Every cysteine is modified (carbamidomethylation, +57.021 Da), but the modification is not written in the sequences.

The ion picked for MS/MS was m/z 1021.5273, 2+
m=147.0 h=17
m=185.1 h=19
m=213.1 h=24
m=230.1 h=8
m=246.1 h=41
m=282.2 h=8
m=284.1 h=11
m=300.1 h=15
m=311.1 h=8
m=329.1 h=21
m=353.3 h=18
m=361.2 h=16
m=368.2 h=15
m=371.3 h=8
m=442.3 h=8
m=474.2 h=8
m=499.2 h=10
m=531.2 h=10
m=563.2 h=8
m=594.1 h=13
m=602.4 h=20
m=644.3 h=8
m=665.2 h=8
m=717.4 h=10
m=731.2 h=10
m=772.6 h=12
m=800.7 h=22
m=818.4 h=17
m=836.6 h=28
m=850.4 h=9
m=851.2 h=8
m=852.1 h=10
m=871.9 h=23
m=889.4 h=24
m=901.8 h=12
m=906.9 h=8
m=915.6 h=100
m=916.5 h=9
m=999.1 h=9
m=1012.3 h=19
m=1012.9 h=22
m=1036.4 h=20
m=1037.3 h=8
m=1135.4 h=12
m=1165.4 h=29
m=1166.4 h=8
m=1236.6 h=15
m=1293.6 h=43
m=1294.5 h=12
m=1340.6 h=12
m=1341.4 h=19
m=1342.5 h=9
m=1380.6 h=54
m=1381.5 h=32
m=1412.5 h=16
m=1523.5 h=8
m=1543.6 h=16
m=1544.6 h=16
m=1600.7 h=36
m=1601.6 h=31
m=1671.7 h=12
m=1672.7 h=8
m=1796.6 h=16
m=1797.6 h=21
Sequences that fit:
* VISAAGYSGAEFATDKIDVK - 0.99
Monoisotopic mass: 2041.0368 Da
Bond coverage: 18 of 19
Protein: Arginine biosynthesis bifunctional protein ArgJ (argJ, D6GTX8)
Position in protein: 323-342
Precursor neutral mass: 2041.040 Da
Interpreted peaks: 147.0 [y(1)+], 246.1 [y(2)+], 361.2 [y(3)+], 474.2 [y(4)+], 602.4 [y(5)+], 717.4 [y(6)+], 818.4 [y(7)+], 889.4 [y(8)+], 1036.4 [y(9)+], 1165.4 [y(10)+], 1236.6 [y(11)+], 1293.6 [y(12)+], 1380.6 [y(13)+], 1543.6 [y(14)+], 772.6 [y(14)++], 1600.7 [y(15)+], 800.7 [y(15)++], 1671.7 [y(16)+], 836.6 [y(16)++], 871.9 [y(17)++], 915.6 [y(18)++], 213.1 [b(2)+], 300.1 [b(3)+], 442.3 [b(5)+], 499.2 [b(6)+], 282.2 [b(3)-H2O+], 353.3 [b(4)-H2O+], 644.3 [b(7)-H2O+], 731.2 [b(8)-H2O+], 1135.4 [b(12)-H2O+], 185.1 [a(2)+], 1412.5 [a(15)+], 1012.3 [precursor-H2O++], 1037.3 [y(9)+ iso1], 1166.4 [y(10)+ iso1], 1294.5 [y(12)+ iso1], 1381.5 [y(13)+ iso1], 1544.6 [y(14)+ iso1], 1601.6 [y(15)+ iso1], 1672.7 [y(16)+ iso1]

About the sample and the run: Organism of origin: Filifactor alocis. Experimental condition: material: cells; medium: fastidious anaerobe agar; time: 3 days; extract: tryptic digest (PreOmics iST). Proteins were digested with trypsin. Peptides were fragmented with HCD and the spectra were recorded on Orbitrap Fusion. The fragment scans are low resolution (about ±0.5 m/z).